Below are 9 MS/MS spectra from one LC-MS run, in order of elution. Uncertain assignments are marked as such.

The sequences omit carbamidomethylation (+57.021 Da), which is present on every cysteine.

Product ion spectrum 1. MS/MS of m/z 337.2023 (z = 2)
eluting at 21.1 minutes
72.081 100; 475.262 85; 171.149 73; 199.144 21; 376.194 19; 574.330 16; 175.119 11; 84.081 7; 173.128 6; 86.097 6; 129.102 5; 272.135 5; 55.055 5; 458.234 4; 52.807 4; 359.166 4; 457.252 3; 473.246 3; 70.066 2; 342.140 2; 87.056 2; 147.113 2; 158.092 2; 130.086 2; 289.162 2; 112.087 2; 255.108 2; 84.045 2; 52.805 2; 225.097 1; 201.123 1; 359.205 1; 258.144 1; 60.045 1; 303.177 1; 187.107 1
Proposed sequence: VVVSGGR
Conf.: 0.99
Runners-up: none
Interpreted peaks: 72.08 [immonium V]; 475.26 [y5]; 171.15 [a2]; 199.14 [b2]; 376.19 [y4]; 574.33 [y6]; 175.12 [y1]; 272.14 [y3-NH3]; 458.23 [y5-NH3]; 359.17 [y4-NH3]; 457.25 [y5-H2O]; 158.09 [y1-NH3]; 289.16 [y3]; 112.09 [immonium R-NH3]; 60.05 [immonium S]; 187.11 [int. VS]

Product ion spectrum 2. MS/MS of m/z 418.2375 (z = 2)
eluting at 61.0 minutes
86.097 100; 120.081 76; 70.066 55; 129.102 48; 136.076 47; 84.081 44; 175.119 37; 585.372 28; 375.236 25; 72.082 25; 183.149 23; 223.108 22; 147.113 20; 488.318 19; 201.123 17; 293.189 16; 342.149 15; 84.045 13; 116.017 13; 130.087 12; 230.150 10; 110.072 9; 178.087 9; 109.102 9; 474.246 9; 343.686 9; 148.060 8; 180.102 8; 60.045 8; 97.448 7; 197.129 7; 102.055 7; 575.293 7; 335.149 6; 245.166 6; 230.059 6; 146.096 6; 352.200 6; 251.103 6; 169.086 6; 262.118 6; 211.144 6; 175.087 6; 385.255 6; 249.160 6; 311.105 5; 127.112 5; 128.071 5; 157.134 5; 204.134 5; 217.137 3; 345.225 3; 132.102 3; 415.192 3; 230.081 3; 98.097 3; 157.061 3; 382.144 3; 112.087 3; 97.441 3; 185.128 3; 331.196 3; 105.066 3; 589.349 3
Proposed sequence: YSPILSR
Conf.: 0.85
Runners-up: none
Interpreted peaks: 86.10 [immonium L/I]; 70.07 [immonium P]; 136.08 [immonium Y]; 175.12 [y1]; 585.37 [y5]; 375.24 [y3]; 223.11 [a2]; 488.32 [y4]; 293.19 [y5^2]; 60.05 [immonium S]; 251.10 [b2]; 112.09 [immonium R-NH3]

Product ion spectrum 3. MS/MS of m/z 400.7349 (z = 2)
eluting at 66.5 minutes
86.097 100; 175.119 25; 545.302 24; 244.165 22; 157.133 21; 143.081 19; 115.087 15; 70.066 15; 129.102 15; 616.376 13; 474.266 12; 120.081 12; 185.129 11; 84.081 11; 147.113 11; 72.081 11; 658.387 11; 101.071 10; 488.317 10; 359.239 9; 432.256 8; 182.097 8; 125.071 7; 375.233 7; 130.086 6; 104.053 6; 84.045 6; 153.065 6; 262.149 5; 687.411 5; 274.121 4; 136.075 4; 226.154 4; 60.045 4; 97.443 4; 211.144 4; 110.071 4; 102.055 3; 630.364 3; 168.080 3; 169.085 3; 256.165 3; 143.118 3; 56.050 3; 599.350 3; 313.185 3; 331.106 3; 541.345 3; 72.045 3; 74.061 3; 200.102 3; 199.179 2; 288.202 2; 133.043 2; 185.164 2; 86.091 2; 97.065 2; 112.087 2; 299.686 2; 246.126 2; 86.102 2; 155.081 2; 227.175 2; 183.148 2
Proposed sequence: AALADALR
Conf.: 0.99
Runners-up: none
Interpreted peaks: 86.10 [immonium L/I]; 175.12 [y1]; 545.30 [y5]; 157.13 [int. AL-CO]; 143.08 [b2]; 115.09 [a2]; 474.27 [y4]; 185.13 [int. AL]; 658.39 [y6]; 359.24 [y3]; 125.07 [b2-H2O]; 256.17 [b3]; 288.20 [y2]; 112.09 [immonium R-NH3]

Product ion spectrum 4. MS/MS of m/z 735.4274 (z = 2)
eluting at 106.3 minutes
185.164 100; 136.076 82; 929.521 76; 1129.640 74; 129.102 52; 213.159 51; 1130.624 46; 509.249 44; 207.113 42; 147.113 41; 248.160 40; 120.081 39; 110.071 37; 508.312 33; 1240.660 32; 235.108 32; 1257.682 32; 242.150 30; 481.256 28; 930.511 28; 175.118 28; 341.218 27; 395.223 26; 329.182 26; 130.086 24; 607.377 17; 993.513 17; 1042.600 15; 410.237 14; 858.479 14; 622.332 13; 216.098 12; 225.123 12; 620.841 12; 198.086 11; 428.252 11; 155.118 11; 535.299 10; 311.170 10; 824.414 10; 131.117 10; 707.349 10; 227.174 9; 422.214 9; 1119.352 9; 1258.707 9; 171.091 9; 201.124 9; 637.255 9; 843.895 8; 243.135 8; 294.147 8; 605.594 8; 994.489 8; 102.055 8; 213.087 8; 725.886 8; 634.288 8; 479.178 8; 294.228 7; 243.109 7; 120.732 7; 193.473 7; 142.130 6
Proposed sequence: VLQSIANHVLFTK
Conf.: 0.99
Runners-up: none
Interpreted peaks: 185.16 [a2]; 929.52 [y8]; 1129.64 [y10]; 129.10 [y1-H2O]; 213.16 [b2]; 147.11 [y1]; 248.16 [y2]; 120.08 [immonium F]; 110.07 [immonium H]; 508.31 [y4]; 1240.66 [y11-NH3]; 1257.68 [y11]; 242.15 [int. LQ]; 341.22 [b3]; 395.22 [y3]; 329.18 [int. LQS]; 130.09 [y1-NH3]; 607.38 [y5]; 1042.60 [y9]; 410.24 [b4-H2O]; 858.48 [y7]; 216.10 [int. QS]; 620.84 [y11-NH3^2]; 198.09 [int. QS-H2O]; 428.25 [b4]; 311.17 [int. LQS-H2O]; 422.21 [int. ANHV]; 201.12 [int. SI]

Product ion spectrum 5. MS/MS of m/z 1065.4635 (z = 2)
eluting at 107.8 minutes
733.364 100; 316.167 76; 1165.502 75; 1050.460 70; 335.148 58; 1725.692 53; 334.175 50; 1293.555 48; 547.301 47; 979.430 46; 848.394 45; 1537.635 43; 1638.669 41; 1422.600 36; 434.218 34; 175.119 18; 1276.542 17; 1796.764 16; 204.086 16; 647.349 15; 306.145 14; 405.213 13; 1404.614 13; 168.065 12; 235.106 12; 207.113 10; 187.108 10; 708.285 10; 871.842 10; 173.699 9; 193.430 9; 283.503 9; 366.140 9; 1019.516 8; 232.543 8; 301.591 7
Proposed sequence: VSFASTDEQDAMDGELVCR
Conf.: 0.99
Runners-up: none
Interpreted peaks: 733.36 [y6]; 316.17 [b3-H2O]; 1165.50 [y10]; 1050.46 [y9]; 335.15 [y2]; 1725.69 [y15]; 334.18 [b3]; 1293.56 [y11]; 547.30 [y4]; 979.43 [y8]; 848.39 [y7]; 1537.64 [y13]; 1638.67 [y14]; 1422.60 [y12]; 434.22 [y3]; 175.12 [y1]; 1276.54 [y11-NH3]; 1796.76 [y16]; 306.15 [int. SFA]; 405.21 [b4]; 235.11 [int. SF]; 207.11 [int. SF-CO]; 187.11 [b2]

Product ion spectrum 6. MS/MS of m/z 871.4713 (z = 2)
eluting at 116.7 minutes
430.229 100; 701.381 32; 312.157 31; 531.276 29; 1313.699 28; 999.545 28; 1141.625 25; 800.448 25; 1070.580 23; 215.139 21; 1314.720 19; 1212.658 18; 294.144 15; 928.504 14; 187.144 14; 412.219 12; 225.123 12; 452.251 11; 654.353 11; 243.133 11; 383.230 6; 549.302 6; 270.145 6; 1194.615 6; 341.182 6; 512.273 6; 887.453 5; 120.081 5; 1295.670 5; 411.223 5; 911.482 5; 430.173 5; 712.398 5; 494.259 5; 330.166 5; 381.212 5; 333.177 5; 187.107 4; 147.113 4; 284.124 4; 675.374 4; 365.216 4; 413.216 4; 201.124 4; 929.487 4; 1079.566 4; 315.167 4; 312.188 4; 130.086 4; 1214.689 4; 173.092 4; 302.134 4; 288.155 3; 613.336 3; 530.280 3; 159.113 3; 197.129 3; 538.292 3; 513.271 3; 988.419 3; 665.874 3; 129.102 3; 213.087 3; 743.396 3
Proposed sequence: ELSVTAAAAQVGLTPGEK
Conf.: 0.99
Runners-up: none
Interpreted peaks: 430.23 [y4]; 701.38 [y7]; 312.16 [b3-H2O]; 531.28 [y5]; 1313.70 [y14]; 999.55 [y10]; 1141.63 [y12]; 800.45 [y8]; 1070.58 [y11]; 215.14 [a2]; 1212.66 [y13]; 928.50 [y9]; 412.22 [y4-H2O]; 225.12 [b2-H2O]; 654.35 [b7-H2O]; 243.13 [b2]; 270.15 [int. SVT-H2O]; 512.27 [b5-H2O]; 1295.67 [b14-NH3]; 411.22 [b4-H2O]; 911.48 [y9-NH3]; 330.17 [b3]; 333.18 [y3]; 187.11 [int. SV]; 147.11 [y1]; 284.12 [int. PGE]; 201.12 [int. LS]; 315.17 [y3-H2O]; 130.09 [y1-NH3]; 173.09 [int. TA]; 288.16 [int. SVT]; 530.28 [b5]; 159.11 [int. SV-CO]; 513.27 [y5-H2O]; 129.10 [y1-H2O]; 743.40 [b8]

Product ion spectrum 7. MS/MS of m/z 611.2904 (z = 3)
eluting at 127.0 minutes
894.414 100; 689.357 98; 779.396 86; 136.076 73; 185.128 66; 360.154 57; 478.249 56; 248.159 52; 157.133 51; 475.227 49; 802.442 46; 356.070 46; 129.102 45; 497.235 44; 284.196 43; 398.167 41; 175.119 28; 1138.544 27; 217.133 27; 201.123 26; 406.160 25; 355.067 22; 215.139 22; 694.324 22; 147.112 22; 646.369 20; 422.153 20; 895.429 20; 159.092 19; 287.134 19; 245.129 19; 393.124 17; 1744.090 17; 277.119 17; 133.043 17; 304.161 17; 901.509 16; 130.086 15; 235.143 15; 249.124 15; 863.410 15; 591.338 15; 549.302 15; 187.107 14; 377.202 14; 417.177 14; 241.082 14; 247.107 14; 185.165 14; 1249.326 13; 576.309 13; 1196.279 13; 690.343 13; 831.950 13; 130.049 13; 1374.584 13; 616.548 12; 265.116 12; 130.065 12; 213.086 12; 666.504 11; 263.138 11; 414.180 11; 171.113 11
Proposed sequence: IAVYSCPFDGMITETK
Conf.: 0.99
Runners-up: none
Interpreted peaks: 894.41 [y8]; 779.40 [y7]; 136.08 [immonium Y]; 185.13 [b2]; 360.15 [int. PFD]; 478.25 [y4]; 248.16 [y2]; 157.13 [a2]; 129.10 [y1-H2O]; 284.20 [b3]; 1138.54 [y10]; 694.32 [b6]; 147.11 [y1]; 133.04 [immonium C(cam)]; 130.09 [y1-NH3]; 591.34 [y5]; 377.20 [y3]; 417.18 [int. PFDG]

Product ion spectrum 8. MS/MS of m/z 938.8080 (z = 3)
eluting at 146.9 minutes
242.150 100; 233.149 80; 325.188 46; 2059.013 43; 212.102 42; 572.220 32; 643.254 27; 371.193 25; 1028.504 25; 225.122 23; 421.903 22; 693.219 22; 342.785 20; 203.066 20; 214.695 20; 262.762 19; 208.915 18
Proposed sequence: LQEAANYIESPDRETILDPNLQATL
Conf.: 0.60
Runners-up: none
Interpreted peaks: 242.15 [b2]; 233.15 [y2]; 325.19 [int. PNL]; 2059.01 [b18]; 212.10 [int. PN]; 371.19 [b3]; 225.12 [b2-NH3]

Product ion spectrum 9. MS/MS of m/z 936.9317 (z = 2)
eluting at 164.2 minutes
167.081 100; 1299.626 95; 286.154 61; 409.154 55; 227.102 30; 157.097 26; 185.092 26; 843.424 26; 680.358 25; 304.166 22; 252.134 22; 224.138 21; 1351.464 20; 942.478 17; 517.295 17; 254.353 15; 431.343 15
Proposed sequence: (-17.03)-QMPSFPEMVYYIQEK
Conf.: 0.90
Runners-up: none
Interpreted peaks: 1299.63 [y10]; 409.15 [b4-H2O]; 843.42 [y6]; 680.36 [y5]; 517.30 [y4]

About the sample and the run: The biological material was derived from Mus musculus. The study asks whether activated Gαo directly binds effector proteins in the brain. Gαo complexes were immunopurified from mouse brain lysates pretreated with GDP or GTPγS, with control IgG immunoprecipitations as negative controls, in triplicate, and analysed by LC-MS/MS to find proteins enriched with active Gαo. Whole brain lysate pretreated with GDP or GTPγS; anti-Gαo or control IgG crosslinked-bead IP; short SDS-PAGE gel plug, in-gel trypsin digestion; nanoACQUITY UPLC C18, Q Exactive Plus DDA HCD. The sample: material: whole brain lysate immunoprecipitate; treatment: anti-Gαo IP, GDP; dose: 100 µM nucleotide; extract: gel plug in-gel tryptic digest. The digest was prepared with trypsin. Instrument: Q Exactive Plus; fragmentation: HCD.